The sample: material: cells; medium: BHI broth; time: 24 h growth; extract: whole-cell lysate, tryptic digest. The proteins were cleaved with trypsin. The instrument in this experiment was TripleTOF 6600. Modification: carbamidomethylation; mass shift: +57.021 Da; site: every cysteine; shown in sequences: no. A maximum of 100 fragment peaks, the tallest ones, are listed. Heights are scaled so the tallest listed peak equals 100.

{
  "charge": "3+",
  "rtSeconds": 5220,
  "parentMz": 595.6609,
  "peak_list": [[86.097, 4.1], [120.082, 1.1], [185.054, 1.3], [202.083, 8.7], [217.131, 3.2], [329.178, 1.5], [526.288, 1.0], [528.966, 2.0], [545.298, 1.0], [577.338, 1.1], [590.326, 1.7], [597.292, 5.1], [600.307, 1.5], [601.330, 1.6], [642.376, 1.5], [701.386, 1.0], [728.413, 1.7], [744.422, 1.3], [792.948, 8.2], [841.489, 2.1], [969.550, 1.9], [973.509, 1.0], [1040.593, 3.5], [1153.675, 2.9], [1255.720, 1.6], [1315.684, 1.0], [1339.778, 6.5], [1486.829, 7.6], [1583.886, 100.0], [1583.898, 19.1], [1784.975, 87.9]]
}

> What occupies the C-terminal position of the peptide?
Valine [V].

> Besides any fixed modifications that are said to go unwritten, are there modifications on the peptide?
Nope.

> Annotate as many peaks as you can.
[(86.097, "Imm-L/I"), (120.082, "Imm-F"), (185.054, "b2-17"), (202.083, "b2"), (329.178, "y3"), (577.338, "y10(2+)"), (600.307, "y5"), (728.413, "y6"), (841.489, "y7"), (969.550, "y8"), (1040.593, "y9"), (1153.675, "y10"), (1339.778, "y12"), (1486.829, "y13"), (1583.886, "y14"), (1784.975, "precursor")]

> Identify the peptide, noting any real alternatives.
SNPFSVLAQLKRDPNV
How sure: very strong, 99%

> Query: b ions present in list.
b2.

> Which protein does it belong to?
Large ribosomal RNA subunit accumulation protein YceD (yceD, A0A5E6VCU8), residues 161 to 176 (other genes whose proteins hold it: 15).